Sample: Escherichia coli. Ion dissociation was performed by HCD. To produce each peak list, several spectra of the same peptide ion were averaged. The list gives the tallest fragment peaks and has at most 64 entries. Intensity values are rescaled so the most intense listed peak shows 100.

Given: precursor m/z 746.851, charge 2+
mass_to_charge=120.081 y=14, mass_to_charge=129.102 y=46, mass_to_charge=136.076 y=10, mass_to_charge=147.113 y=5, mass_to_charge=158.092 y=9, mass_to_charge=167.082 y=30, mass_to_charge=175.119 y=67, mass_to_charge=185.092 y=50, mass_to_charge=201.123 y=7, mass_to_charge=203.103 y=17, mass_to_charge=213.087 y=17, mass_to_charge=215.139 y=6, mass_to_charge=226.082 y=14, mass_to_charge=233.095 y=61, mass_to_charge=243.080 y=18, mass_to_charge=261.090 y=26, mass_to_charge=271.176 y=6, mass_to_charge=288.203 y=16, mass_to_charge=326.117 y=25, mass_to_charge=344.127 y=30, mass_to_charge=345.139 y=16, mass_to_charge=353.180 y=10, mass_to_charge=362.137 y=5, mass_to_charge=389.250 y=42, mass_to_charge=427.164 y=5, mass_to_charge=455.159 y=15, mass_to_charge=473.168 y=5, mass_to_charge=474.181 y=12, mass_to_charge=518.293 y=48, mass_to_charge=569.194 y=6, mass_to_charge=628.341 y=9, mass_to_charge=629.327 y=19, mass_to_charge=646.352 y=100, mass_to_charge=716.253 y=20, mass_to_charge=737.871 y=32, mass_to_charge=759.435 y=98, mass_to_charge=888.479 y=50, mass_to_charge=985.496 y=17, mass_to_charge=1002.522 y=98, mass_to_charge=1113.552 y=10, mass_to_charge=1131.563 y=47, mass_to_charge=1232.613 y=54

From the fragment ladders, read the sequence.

Precursor: m/z 746.851; charge: 2+; neutral mass: 1491.687 Da.

y series, reading in from the C-terminus, initial value water plus a proton (19.018):
y1 175.119: +156.101 = R
y2 288.203: +113.084 = L/I
y3 389.250: +101.047 = T
y4 518.293: +129.043 = E
y5 646.352: +128.059 = Q
y6 759.435: +113.083 = L/I
y7 888.479: +129.044 = E
y8 1002.522: +114.043 = N
y9 1131.563: +129.041 = E
y10 1232.613: +101.050 = T
From the final y ion to the full peptide (MH+): 260.08 = a gap that could be E + M

For the b series, read from the N-terminus and start from a proton (1.007):
b2 261.090: +260.083 = a gap that could be E + M
b3 362.137: +101.047 = T

Result: [260.083 Da]TENELQETLR, incomplete where a mass is shown. I and L are not distinguished.

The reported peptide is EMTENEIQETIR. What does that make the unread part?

260.083 = EM (calculated 260.083)
Total: 1491.688 Da calculated, 1491.687 Da from the precursor.

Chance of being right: 99%
Fragment assignments: {"175.119": "y(1) +R", "288.203": "y(2) +I", "389.250": "y(3) +T", "518.293": "y(4) +E", "646.352": "y(5) +Q", "759.435": "y(6) +I", "888.479": "y(7) +E", "1002.522": "y(8) +N", "1131.563": "y(9) +E", "1232.613": "y(10) +T", "261.090": "b(2) +EM", "362.137": "b(3) +T", "158.092": "y(1)-NH3", "271.176": "y(2)-NH3", "628.341": "y(5)-H2O", "629.327": "y(5)-NH3", "985.496": "y(8)-NH3", "1113.552": "y(9)-H2O", "243.080": "b(2)-H2O", "344.127": "b(3)-H2O", "473.168": "b(4)-H2O", "716.253": "b(6)-H2O", "233.095": "a(2)", "215.139": "internal TI", "345.139": "internal TEN", "474.181": "internal TENE"}